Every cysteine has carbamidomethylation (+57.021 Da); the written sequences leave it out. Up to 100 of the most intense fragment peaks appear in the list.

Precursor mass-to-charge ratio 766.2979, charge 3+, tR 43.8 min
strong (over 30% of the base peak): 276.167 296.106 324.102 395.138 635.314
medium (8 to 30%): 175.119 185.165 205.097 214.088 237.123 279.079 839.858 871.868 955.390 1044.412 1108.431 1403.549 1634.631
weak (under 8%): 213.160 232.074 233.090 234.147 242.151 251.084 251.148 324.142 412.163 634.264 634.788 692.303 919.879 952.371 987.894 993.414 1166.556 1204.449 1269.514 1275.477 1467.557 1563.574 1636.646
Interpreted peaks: 175.119 = y1, 232.074 = int. AC, 276.167 = y2, 296.106 = a2, 324.102 = b2, 395.138 = b3, 634.788 = y10(2+), 635.314 = y5, 692.303 = y11(2+)
Interpretation: CYACPM(+15.99)DDTTCRDPFDTR (prob. 90%)
Formula: C91H137N27O35S4; Theoretical neutral mass: 2295.8653 Da; Error: +2.8 ppm; Matched intensity: 61%; Backbone bonds with an ion: 7 of 17; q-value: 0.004; Source protein: Protein quiver (DPMN_185847, A0A9D4DPE0); Taxon: Dreissena polymorpha; Residues whose order the peaks leave open: C1-Y2, C4-D7, T9-D13, P14-D16

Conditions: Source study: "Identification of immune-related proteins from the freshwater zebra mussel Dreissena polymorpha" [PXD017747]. Sample origin: Dreissena polymorpha. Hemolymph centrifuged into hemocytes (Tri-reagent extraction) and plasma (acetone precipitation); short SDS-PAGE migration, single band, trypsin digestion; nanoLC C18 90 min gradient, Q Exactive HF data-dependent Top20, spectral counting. The sample was digested using trypsin. These spectra were measured on Q Exactive HF.